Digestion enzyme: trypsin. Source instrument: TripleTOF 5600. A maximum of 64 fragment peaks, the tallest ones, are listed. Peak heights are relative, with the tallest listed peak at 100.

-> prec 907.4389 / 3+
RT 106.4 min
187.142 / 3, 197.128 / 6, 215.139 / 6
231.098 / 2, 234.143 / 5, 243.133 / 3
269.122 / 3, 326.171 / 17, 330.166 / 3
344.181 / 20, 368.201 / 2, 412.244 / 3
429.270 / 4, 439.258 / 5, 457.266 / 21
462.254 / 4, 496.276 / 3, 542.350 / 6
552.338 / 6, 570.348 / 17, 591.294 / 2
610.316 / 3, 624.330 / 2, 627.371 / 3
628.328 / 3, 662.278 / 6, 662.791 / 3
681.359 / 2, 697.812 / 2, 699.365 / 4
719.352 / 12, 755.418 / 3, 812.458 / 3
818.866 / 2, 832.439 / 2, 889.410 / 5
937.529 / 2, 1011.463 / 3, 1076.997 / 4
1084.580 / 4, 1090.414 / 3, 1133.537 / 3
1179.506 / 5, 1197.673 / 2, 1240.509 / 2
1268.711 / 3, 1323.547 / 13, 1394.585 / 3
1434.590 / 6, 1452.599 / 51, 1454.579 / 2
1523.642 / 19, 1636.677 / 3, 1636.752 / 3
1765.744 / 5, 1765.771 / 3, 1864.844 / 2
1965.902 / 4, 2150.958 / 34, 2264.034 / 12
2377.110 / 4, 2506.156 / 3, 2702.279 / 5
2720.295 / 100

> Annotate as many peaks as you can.
187.142 a2, 197.128 b2-H2O, 215.139 b2, 231.098 int TE, 234.143 y2, 243.133 int EL, 326.171 b3-H2O, 330.166 int TVE, 344.181 b3, 429.270 a4, 439.258 b4-H2O, 457.266 b4, 462.254 y4, 542.350 a5, 552.338 b5-H2O, 570.348 b5, 591.294 y5, 627.371 b6, 719.352 y7, 755.418 b7, 818.866 y13^2, 832.439 y8, 937.529 b9-H2O, 1084.580 b10, 1197.673 b11, 1240.509 y9, 1268.711 b12, 1434.590 y11-H2O, 1452.599 y11, 1523.642 y12, 1636.752 y13, 1765.771 y14, 1864.844 y15, 1965.902 y16, 2150.958 y18, 2264.034 y19, 2377.110 y20, 2506.156 y21, 2720.295 precursor

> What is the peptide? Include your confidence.
LTELLGQTVELAPDC(+305.07)IGAEVESK
How sure: 0.90
Other candidates: none found